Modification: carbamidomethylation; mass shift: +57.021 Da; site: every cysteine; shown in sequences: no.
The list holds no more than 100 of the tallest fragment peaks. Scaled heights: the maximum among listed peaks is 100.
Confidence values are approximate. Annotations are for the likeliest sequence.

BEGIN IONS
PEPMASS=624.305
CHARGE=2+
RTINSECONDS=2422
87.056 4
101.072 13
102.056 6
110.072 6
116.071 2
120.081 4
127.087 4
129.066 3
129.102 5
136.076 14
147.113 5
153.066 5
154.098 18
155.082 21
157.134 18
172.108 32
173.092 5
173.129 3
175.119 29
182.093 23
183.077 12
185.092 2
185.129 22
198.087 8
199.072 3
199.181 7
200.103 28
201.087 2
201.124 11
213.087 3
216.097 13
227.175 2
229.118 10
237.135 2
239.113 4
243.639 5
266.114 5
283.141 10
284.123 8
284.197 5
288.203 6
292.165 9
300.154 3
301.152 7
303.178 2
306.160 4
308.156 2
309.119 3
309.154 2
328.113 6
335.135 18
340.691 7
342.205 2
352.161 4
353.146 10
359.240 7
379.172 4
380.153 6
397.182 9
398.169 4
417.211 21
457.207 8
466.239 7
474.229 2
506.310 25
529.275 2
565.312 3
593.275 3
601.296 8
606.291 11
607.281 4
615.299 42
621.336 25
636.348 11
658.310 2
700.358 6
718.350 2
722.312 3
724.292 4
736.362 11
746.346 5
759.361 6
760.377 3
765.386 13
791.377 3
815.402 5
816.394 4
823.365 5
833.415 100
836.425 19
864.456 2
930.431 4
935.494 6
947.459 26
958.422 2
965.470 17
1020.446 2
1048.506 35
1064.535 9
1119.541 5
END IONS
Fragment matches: {"175.119": "y(1) +R", "288.203": "y(2) +L", "359.240": "y(3) +A", "506.310": "y(4) +F", "621.336": "y(5) +D", "736.362": "y(6) +D", "833.415": "y(7) +P", "417.211": "y(7)^2", "947.459": "y(8) +N", "474.229": "y(8)^2", "1048.506": "y(9) +T", "1119.541": "y(10) +A", "200.103": "b(2) +QA", "301.152": "b(3) +T", "718.350": "y(6)-H2O", "815.402": "y(7)-H2O", "816.394": "y(7)-NH3", "930.431": "y(8)-NH3", "182.093": "b(2)-H2O", "183.077": "b(2)-NH3", "283.141": "b(3)-H2O", "284.123": "b(3)-NH3", "397.182": "b(4)-H2O", "398.169": "b(4)-NH3", "724.292": "b(7)-H2O", "101.072": "a(1)", "172.108": "a(2)", "615.299": "parent-H2O^2", "155.082": "internal AT-H2O", "173.092": "internal AT", "185.092": "internal PD-CO", "198.087": "internal TN-H2O", "213.087": "internal PD", "216.097": "internal TN", "328.113": "internal PDD", "87.056": "immonium N", "120.081": "immonium F"}
Best candidate: QATNPDDFALR
Chance of being right: 0.99
Alternative assignments: none in contention
Formula: C53H82N16O19
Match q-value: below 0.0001
Measured neutral mass: 1246.595 Da
Order taken from the database: none
Probable second peptide in the scan: ALVEAEAVYQR (2+), giving b(2) 185.129, b(3) 284.197, y(2) 303.178, y(3) 466.239, y(4) 565.312, y(5) 636.348, y(6) 765.386, y(7) 836.425, y(8) 965.470, y(9) 1064.535

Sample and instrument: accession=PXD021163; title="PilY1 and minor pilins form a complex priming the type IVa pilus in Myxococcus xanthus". This one is from Myxococcus xanthus DK 1622. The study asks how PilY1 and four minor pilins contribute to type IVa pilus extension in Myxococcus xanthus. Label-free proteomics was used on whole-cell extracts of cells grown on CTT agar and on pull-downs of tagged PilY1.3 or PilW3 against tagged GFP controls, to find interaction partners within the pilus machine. Sample conditions: strain: DK1622 derivative. Protease for the digest: trypsin. Data were collected on Q Exactive.